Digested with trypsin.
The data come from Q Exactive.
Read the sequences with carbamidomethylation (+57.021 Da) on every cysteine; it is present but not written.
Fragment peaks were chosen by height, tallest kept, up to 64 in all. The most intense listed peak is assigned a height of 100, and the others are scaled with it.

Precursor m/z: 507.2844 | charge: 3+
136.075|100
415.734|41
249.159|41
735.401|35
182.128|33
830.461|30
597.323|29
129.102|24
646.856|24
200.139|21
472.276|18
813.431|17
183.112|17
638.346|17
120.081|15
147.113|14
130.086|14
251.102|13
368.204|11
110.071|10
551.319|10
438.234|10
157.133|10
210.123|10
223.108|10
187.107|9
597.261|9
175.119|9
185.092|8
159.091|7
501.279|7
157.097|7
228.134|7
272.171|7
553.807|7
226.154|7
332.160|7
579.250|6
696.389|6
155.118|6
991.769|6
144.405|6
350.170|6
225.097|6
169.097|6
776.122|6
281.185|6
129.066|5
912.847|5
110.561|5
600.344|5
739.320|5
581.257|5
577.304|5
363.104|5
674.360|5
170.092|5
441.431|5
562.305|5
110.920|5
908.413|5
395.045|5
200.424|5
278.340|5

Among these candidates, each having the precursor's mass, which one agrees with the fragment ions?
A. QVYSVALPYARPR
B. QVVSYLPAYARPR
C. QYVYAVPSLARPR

Option B: QVVSYLPAYARPR.

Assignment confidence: 0.99
Peak identities: imm(Y) 136.075; y7++ 415.734; y7 830.461; y10++ 597.323; y11++ 646.856; a2 200.139; y8++ 472.276; y7-NH3 813.431; y11-NH3++ 638.346; int. SY 251.102; b2-H2O 210.123; int. SY-CO 223.108; int. VS 187.107; y1 175.119; parent-H2O+++ 501.279; b2 228.134; y2 272.171; y9++ 553.807; int. PAY 332.160; y12++ 696.389; int. VSY 350.170; int. PA 169.097